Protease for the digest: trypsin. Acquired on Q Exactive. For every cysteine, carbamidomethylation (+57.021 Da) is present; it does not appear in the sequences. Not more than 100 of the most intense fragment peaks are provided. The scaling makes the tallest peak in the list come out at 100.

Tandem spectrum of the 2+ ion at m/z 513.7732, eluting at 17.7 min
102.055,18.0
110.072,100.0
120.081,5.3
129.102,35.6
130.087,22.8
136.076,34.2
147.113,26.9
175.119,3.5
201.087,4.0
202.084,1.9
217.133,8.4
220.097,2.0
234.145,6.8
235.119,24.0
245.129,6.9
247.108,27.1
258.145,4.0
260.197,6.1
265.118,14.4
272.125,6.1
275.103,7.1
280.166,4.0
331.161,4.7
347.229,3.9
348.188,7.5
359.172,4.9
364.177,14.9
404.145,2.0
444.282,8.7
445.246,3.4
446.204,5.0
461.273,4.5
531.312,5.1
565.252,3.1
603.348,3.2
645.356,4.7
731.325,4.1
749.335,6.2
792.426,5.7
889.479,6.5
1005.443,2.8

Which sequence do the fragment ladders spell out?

The neutral mass calculated from the precursor m/z 513.7732 and charge 2+ is 1025.532 Da.

Beginning at water plus a proton (19.018), read the y ions from the C-terminus:
y1 147.113: +128.095 = K
y2 260.197: +113.084 = L/I
y3 347.229: +87.032 = S
y4 444.282: +97.053 = P
y5 531.312: +87.030 = S
y6 645.356: +114.044 = N
y7 792.426: +147.070 = F
y8 889.479: +97.053 = P
Beyond the last y ion, up to the whole peptide (MH+): 137.06 = H

Peptide: HPFNSPSLK | calculated mass: 1025.529 Da. Note that the steps do not separate L from I.

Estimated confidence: 0.99
Ions assigned:
110.072	imm H
120.081	imm F
129.102	y1-H2O
130.087	y1-NH3
147.113	y1
202.084	NS internal
217.133	PF-CO internal
235.119	b2
245.129	PF internal
260.197	y2
272.125	SPS internal
347.229	y3
359.172	PFN internal
364.177	b3-H2O
444.282	y4
445.246	y8 2+
446.204	PFNS internal
531.312	y5
565.252	b5-H2O
645.356	y6
749.335	b7-H2O
792.426	y7
889.479	y8